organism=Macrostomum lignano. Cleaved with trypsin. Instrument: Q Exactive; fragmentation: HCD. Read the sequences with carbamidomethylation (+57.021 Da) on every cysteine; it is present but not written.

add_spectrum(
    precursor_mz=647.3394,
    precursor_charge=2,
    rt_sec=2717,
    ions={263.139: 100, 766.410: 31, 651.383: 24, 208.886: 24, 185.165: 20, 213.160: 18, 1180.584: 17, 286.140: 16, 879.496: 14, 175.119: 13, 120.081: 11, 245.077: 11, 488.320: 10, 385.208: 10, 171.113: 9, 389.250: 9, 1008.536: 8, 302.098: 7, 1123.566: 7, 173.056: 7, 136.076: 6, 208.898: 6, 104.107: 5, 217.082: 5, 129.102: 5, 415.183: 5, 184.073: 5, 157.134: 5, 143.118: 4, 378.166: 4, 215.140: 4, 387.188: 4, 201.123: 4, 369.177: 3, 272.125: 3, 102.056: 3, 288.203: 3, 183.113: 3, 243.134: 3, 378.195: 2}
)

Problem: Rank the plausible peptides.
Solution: LGDELDYVTLR
Probability correct: 99%

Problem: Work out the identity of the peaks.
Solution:
- y6, 766.410
- y5, 651.383
- y10, 1180.584
- b3, 286.140
- y7, 879.496
- y1, 175.119
- y4, 488.320
- b2, 171.113
- y3, 389.250
- y8, 1008.536
- internal GDE, 302.098
- y9, 1123.566
- imm(Y), 136.076
- b4, 415.183
- a2, 143.118
- internal DYV, 378.166
- a4, 387.188
- imm(E), 102.056
- y2, 288.203

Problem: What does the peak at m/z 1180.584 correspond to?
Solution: Identity of m/z 1180.584: y10 - the last 10 residues (GDELDYVTLR), charge 1+.

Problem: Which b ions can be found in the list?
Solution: b2, b3 and b4.

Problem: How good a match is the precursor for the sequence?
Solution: Error +2.3 ppm vs. calculated m/z 647.3379.